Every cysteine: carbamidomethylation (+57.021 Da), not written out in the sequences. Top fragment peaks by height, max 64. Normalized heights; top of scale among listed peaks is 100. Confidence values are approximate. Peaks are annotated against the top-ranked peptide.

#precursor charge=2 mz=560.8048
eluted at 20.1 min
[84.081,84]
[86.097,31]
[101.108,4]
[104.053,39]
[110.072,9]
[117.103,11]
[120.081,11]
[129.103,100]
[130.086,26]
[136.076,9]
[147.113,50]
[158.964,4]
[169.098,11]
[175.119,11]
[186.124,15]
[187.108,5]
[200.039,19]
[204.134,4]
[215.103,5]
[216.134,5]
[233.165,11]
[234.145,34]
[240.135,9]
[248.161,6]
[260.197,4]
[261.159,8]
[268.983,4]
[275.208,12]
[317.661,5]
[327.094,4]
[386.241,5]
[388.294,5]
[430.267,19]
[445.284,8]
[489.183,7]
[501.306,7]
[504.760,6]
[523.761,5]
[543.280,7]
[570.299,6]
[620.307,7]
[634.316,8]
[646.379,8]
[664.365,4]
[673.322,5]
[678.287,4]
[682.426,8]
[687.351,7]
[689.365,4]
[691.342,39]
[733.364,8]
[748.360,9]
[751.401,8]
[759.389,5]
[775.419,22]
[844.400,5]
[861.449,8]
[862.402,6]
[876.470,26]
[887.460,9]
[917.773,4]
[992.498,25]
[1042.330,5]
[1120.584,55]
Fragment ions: y1 (147.113) | y2 (234.145) | y4 (430.267) | y5 (501.306) | y6 (664.365) | y7 (751.401) | y10 (992.498) | b2 (186.124) | b6 (620.307) | b7 (691.342) | b9 (887.460) | y1-H2O (129.103) | y1-NH3 (130.086) | y2-H2O (216.134) | b2-NH3 (169.098) | b7-H2O (673.322) | a1 (101.108) | imm K-NH3 (84.081) | imm Y (136.076)
Shortlist:
  KGPSSYAPVSK: 0.99
Modified residues: none; Formula: C50H81N13O16; Bond coverage: 8 of 10; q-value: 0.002; Residues whose order the peaks leave open: P3-S4, P8-V9

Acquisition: Conditions of this sample: organism: Treponema phagedenis; material: cell pellet. Proteins were digested with trypsin. MS/MS acquired on Q Exactive.